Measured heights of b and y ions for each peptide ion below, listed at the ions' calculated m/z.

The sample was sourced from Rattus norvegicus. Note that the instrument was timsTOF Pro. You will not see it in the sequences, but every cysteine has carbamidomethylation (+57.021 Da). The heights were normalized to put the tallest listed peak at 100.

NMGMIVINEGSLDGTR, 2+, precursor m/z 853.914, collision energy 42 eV
	(303.112, 86) b3
	(434.153, 89) b4
	(547.237, 48) b5
	(646.305, 100) b6
	(648.331, 44) y6
	(705.353, 61) y7
	(834.395, 65) y8
	(948.438, 84) y9
	(1002.475, 41) b9
	(1061.522, 53) y10
	(1160.591, 45) y11
	(1259.612, 59) b12
	(1273.675, 86) y12

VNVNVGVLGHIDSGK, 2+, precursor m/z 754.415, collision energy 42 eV
	(214.119, 53) b2
	(313.187, 97) b3
	(406.193, 58) y4
	(427.230, 100) b4
	(519.277, 63) y5
	(526.298, 40) b5
	(583.320, 71) b6
	(656.336, 36) y6
	(713.358, 61) y7
	(795.472, 54) b8
	(826.442, 87) y8
	(925.510, 41) y9
	(982.532, 94) y10
	(989.553, 41) b10
	(1081.600, 52) y11
	(1102.637, 33) b11
	(1195.643, 24) y12
	(1294.711, 20) y13

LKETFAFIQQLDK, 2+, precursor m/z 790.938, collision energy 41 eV
	(242.186, 40) b2
	(371.229, 83) b3
	(375.224, 97) y3
	(472.277, 45) b4
	(503.282, 62) y4
	(619.345, 49) b5
	(631.341, 42) y5
	(690.382, 69) b6
	(744.425, 36) y6
	(837.451, 45) b7
	(891.493, 100) y7
	(962.531, 42) y8
	(1109.599, 62) y9
	(1210.647, 79) y10
	(1339.689, 8) y11
	(1434.763, 59) b12